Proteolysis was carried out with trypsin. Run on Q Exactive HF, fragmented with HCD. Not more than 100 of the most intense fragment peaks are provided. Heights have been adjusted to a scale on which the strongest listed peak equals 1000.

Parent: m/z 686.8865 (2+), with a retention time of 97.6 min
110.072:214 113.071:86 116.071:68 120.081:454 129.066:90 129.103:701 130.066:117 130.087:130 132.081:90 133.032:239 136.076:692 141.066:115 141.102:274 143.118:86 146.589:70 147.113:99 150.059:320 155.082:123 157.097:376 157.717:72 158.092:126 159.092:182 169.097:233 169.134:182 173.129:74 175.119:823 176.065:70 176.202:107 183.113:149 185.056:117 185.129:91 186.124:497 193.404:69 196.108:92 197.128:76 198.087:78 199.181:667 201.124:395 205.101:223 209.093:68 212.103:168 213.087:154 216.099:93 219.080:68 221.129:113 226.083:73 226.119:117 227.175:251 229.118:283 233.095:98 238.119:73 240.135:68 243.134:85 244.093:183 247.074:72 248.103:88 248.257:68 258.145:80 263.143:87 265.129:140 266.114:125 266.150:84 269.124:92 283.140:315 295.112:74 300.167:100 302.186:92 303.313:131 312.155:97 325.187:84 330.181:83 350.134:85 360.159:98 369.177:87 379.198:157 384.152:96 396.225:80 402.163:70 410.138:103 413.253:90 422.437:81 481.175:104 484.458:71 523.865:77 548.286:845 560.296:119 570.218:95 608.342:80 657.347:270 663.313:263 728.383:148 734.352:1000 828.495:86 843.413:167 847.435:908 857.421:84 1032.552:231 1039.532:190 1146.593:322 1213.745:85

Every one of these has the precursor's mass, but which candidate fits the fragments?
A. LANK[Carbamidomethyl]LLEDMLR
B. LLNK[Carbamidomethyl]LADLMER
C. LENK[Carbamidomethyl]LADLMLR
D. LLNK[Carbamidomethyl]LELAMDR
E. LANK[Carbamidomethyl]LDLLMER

B, sequence LLNK[Carbamidomethyl]LADLMER. Matched b and y ions stand at 3 for A, 8 for B, 2 for C, 6 for D and 4 for E.

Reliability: 90%
Peak identities: y1 175.119; y4 548.286; y5 663.313; y6 734.352; y7 847.435; y8 1032.552; y9 1146.593; b2 227.175; y1-NH3 158.092; a2 199.181; internal-DLM 360.159; internal-LNK[Carbamidomethyl] 413.253